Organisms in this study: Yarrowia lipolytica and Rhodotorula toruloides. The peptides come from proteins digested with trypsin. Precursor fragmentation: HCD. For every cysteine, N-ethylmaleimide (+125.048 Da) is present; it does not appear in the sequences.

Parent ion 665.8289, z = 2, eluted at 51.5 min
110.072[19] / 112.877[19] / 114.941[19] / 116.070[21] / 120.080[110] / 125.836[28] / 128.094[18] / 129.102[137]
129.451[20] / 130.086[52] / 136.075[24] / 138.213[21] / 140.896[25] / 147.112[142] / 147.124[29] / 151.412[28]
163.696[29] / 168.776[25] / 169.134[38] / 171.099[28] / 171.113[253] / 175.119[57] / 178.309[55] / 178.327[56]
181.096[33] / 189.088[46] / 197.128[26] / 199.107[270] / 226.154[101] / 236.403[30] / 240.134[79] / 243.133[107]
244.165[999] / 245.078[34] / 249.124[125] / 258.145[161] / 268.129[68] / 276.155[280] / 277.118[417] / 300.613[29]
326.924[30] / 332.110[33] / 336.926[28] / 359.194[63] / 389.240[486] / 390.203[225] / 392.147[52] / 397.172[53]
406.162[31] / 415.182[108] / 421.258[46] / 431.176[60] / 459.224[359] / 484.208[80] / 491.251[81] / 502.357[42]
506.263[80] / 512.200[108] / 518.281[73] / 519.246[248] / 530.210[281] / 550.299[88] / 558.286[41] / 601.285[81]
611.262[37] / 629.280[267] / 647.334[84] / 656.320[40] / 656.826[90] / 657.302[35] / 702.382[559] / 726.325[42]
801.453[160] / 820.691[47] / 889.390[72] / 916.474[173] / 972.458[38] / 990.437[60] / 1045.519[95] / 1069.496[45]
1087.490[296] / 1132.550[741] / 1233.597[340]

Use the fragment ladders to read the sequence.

The 2+ precursor at m/z 665.8289 corresponds to a neutral mass of 1329.643 Da.

From the C-terminus, the y series, with water plus one proton (19.018) as its origin:
y1 147.112: +128.094 = K
y2 244.165: +97.053 = P
y3 359.194: +115.029 = D
y4 506.263: +147.069 = F
y6 702.382: +196.119 = possibly P + V (order not shown)
y7 801.453: +99.071 = V
y8 916.474: +115.021 = D
y9 1045.519: +129.045 = E
y10 1132.550: +87.031 = S
y11 1233.597: +101.047 = T
Step from the last y ion to MH+: 97.05 = P

From a start of one proton (1.007), the b ions read from the N-terminal end:
b2 199.107: +198.100 = possibly P + T (order not shown)
b4 415.182: +216.075 = possibly D + T, or E + S (order not shown)
b5 530.210: +115.028 = D
b6 629.280: +99.070 = V
b7 726.325: +97.045 = P
b9 972.458: +246.133 = possibly F + V (order not shown)
b10 1087.490: +115.032 = D
Gap from the last b ion to MH+ - H2O: 225.15 = possibly K + P (order not shown)

Joining the ladders at b 726.325 and y 506.263: 99.07 = V

Spectrum assigned to PTSEDVPVFDPK (calc. 1329.645 Da).

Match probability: 0.99
Ion assignments: 147.112 y_1, 244.165 y_2, 359.194 y_3, 506.263 y_4, 702.382 y_6, 801.453 y_7, 916.474 y_8, 1045.519 y_9, 1132.550 y_10, 1233.597 y_11, 199.107 b_2, 415.182 b_4, 530.210 b_5, 629.280 b_6, 726.325 b_7, 972.458 b_9, 1087.490 b_10, 129.102 y_1-H2O, 130.086 y_1-NH3, 226.154 y_2-H2O, 181.096 b_2-H2O, 268.129 b_3-H2O, 397.172 b_4-H2O, 512.200 b_5-H2O, 611.262 b_6-H2O, 1069.496 b_10-H2O, 171.113 a_2, 258.145 a_3, 601.285 a_6, 656.826 p-H2O++, 169.134 internal-VP-CO, 189.088 internal-TS, 197.128 internal-VP, 245.078 internal-ED, 332.110 internal-SED, 431.176 internal-SEDV, 459.224 internal-PVFD, 120.080 immonium F